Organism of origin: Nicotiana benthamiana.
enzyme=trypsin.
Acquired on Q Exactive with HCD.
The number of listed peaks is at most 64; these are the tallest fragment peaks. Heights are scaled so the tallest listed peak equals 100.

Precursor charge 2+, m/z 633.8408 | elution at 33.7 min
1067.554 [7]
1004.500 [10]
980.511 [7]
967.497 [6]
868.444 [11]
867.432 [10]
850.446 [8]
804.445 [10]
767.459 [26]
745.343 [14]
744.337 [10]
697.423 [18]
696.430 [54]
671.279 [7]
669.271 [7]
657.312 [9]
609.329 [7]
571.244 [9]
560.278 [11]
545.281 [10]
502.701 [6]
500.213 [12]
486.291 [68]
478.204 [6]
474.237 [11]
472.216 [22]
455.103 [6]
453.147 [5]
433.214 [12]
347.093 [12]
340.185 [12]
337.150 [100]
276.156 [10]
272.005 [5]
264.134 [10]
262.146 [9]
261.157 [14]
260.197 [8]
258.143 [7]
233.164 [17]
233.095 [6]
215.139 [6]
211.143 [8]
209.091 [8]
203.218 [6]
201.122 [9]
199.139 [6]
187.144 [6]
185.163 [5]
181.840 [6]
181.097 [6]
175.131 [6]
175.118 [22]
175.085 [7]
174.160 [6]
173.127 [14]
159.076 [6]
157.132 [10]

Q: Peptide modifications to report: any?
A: Yes, as follows: cyclisation to pyroglutamate on the N-terminus.

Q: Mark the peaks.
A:
ion	m/z
y2	276.156
y4	486.291
y6	696.430
y7	767.459
b2	209.091
b3	337.150
b4	500.213
b5	571.244
y2-18	258.143
a2	181.097
a4	472.216
PL internal	211.143
PIE internal	340.185

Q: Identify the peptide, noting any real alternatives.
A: {"[Gln->pyro-Glu]-QPQYAPLPIEK": "99%"}